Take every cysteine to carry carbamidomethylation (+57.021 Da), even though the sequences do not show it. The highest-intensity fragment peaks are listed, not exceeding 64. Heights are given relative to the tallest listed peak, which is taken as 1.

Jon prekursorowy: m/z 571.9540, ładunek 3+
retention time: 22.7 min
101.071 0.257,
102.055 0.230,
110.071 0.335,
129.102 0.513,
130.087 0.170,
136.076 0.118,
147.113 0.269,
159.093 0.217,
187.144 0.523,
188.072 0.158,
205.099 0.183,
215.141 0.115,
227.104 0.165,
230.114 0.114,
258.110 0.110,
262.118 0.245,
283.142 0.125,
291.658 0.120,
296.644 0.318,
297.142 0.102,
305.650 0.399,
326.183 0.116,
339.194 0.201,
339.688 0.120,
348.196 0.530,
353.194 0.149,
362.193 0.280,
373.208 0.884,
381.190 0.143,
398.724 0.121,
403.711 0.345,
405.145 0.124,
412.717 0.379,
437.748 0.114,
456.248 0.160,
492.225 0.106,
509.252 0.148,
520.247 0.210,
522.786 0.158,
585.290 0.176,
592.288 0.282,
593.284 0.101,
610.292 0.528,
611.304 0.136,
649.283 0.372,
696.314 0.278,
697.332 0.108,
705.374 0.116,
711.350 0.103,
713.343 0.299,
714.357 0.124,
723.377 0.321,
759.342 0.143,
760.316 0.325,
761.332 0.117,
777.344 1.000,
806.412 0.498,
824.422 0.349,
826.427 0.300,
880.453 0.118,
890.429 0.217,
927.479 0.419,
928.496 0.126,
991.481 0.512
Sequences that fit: {"KDHQTITIQEM[Oxidation]PEK": "99%"}
PTMs: oxidation on M11
Formula: C72H120N20O26S
Theoretical neutral mass: 1712.8403 Da
Precursor mass error: -0.1 ppm
Bonds covered: 10 of 13
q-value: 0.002
Protein match: DNA replication licensing factor MCM3 (MCM3, P25205)
Taxon: Homo sapiens
Residues whose order the peaks leave open: K1-H3, P12-E13
Interpreted peaks: {"y1+": 147.113, "y3+": 373.208, "y4+": 520.247, "y5+": 649.283, "y6+": 777.344, "y7+": 890.429, "y8+": 991.481, "b3+": 381.190, "b4+": 509.252, "b5+": 610.292, "b5++": 305.650, "b6+": 723.377, "b6++": 362.193, "b7+": 824.422, "b7++": 412.717, "y1-H2O+": 129.102, "y1-NH3+": 130.087, "y4-CH4SO+": 456.248, "y5-CH4SO+": 585.290, "y6-CH4SO+": 713.343, "y6-H2O+": 759.342, "y6-NH3+": 760.316, "y7-CH4SO+": 826.427, "y8-CH4SO+": 927.479, "b2-NH3+": 227.104, "b4-NH3+": 492.225, "b5-H2O+": 592.288, "b5-H2O++": 296.644, "b5-NH3++": 297.142, "b6-H2O+": 705.374, "b7-H2O+": 806.412, "b7-H2O++": 403.711, "b12-NH3++": 711.350, "a3+": 353.194, "internal TI-CO": 187.144, "internal TI": 215.141, "internal QT": 230.114, "internal QE": 258.110, "internal QEM[Oxidation]": 405.145, "imm. Q": 101.071, "imm. E": 102.055, "imm. H": 110.071}

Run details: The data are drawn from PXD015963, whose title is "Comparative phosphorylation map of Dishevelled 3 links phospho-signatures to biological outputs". Taxon: Homo sapiens. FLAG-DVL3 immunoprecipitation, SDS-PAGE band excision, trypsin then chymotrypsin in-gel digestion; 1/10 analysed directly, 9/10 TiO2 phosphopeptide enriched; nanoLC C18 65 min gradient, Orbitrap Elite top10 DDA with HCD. Conditions of this sample: strain: HEK293T; material: cells, anti-FLAG immunoprecipitate (DVL3 gel band); genotype: FLAG-DVL3 overexpression; treatment: RIPK4 co-expression; extract: TiO2 phosphopeptide enrichment. Proteins were digested with trypsin. Recorded with HCD fragmentation (instrument: LTQ Orbitrap Elite).